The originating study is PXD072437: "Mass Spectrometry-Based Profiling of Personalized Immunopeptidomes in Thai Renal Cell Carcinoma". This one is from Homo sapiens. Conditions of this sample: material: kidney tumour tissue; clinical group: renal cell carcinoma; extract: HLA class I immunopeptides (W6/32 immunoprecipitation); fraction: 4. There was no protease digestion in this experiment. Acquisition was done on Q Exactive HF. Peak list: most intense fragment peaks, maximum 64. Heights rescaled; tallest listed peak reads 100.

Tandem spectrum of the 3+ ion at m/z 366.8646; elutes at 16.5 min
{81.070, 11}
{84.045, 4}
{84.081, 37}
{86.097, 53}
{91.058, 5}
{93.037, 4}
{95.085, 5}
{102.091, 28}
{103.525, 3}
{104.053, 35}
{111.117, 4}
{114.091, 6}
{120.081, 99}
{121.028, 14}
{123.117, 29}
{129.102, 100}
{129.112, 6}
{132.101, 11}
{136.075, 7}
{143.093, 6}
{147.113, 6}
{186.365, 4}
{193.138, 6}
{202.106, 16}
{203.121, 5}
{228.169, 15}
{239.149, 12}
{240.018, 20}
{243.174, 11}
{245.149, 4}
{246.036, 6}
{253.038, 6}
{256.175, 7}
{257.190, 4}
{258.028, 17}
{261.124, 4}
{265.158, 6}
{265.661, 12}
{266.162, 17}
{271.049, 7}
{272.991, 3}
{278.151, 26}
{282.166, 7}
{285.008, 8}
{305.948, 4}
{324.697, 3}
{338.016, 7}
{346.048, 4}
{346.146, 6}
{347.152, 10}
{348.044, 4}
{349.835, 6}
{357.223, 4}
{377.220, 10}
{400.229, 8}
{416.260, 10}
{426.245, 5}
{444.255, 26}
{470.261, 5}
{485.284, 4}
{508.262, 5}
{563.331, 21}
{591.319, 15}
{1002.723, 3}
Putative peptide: VRTSFMVKM
Confidence: 99%
Mods: none; Molecular formula: C48H83N13O12S2; Theoretical neutral mass: 1097.5726 Da; Mass error: -0.5 ppm; Protein: Rho GTPase-activating protein 31 (ARHGAP31, Q2M1Z3); Precursor neutral mass: 1097.572 Da
Interpreted peaks: b2-NH3^2 = 120.081 | immonium K-NH3 = 84.081 | immonium M = 104.053 | y2 = 278.151 | b4 = 444.255 | a5 = 563.331 | b5 = 591.319 | b2-NH3 = 239.149 | a4 = 416.260 | y3 = 377.220 | b2 = 256.175 | immonium R = 129.112 | y4 = 508.262 | b4-H2O = 426.245 | b3 = 357.223 | y2-NH3 = 261.124